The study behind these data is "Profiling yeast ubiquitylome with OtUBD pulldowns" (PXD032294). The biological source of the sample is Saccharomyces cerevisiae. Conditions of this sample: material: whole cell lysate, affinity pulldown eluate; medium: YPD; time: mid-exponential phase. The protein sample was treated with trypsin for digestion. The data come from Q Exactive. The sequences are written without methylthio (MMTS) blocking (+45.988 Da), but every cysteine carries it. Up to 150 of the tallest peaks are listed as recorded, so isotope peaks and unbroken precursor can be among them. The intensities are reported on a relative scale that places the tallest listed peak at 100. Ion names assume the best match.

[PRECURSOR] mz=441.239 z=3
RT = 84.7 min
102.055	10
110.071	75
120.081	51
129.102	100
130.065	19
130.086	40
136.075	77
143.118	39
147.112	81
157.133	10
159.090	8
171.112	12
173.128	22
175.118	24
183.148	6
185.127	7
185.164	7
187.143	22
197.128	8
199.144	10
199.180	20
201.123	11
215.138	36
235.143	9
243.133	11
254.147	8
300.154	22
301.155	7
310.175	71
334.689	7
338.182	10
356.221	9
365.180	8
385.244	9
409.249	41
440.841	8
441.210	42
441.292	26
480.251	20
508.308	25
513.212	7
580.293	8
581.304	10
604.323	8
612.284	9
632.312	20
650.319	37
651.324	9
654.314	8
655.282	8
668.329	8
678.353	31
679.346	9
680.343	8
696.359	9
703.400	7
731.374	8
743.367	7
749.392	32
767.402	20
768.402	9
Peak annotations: [(102.055, "immonium E"), (129.102, "y1-H2O"), (130.086, "y1-NH3"), (136.075, "immonium Y"), (147.112, "y1"), (215.138, "a2"), (243.133, "b2"), (300.154, "b3"), (301.155, "b3 isotope"), (310.175, "y2"), (409.249, "y3"), (508.308, "y4")]
Best hit: IEGLTDNAVVYK [very strong, 99%]
Modified residues: none | Formula: C59H96N14O20 | Intensity explained: 40% | Source protein: ER-derived vesicles protein ERV29 (ERV29, P53337) | Protein positions: 54-65